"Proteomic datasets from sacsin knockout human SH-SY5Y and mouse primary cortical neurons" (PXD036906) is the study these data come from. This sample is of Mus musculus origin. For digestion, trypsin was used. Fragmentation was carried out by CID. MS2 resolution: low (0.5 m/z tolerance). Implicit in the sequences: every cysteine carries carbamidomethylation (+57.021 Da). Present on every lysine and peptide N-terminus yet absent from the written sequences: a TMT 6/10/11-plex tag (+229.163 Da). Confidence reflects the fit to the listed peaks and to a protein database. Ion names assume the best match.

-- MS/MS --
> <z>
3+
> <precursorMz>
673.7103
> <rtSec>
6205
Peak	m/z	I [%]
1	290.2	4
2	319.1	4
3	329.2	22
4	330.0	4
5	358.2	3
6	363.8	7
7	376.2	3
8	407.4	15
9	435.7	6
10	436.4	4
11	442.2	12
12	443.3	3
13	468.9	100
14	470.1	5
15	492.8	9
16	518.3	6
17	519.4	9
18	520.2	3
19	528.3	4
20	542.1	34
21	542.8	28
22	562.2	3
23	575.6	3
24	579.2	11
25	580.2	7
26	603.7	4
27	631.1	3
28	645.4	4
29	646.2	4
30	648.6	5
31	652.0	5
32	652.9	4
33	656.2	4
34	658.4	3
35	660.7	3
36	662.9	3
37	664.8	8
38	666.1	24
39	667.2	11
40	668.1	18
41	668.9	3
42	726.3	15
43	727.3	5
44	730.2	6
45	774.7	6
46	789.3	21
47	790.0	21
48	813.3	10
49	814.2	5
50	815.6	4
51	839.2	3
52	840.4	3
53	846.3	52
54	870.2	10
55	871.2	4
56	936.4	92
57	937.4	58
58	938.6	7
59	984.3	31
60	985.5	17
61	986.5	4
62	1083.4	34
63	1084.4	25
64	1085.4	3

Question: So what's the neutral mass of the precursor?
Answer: 2018.109 Da; that is (m/z − 1.00728) times 3.

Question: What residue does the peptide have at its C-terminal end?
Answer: R = arginine.

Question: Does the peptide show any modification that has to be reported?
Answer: No, none to report.

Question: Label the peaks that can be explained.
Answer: 329.2 y3, 442.2 y4, 579.2 y5, 726.3 y6, 839.2 y7, 936.4 y8, 468.9 y8(2+), 518.3 y9(2+), 603.7 y11(2+), 519.4 b3, 666.1 b4, 813.3 b5, 870.2 b6, 984.3 b7, 492.8 b7(2+), 1083.4 b8, 542.1 b8(2+), 789.3 b12(2+), 846.3 b13(2+), 443.3 y4+i, 520.2 b3+i, 667.2 b4+i, 727.3 y6+i, 814.2 b5+i, 871.2 b6+i, 937.4 y8+i, 985.5 b7+i, 1084.4 b8+i

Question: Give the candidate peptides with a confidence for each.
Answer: FAAFFGNVPIFHIPGR 99%

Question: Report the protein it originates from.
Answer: Pre-mRNA-splicing factor ATP-dependent RNA helicase PRP16 (Dhx38, Q80X98), residues 693 to 708; it is shared, with other genes numbering 1.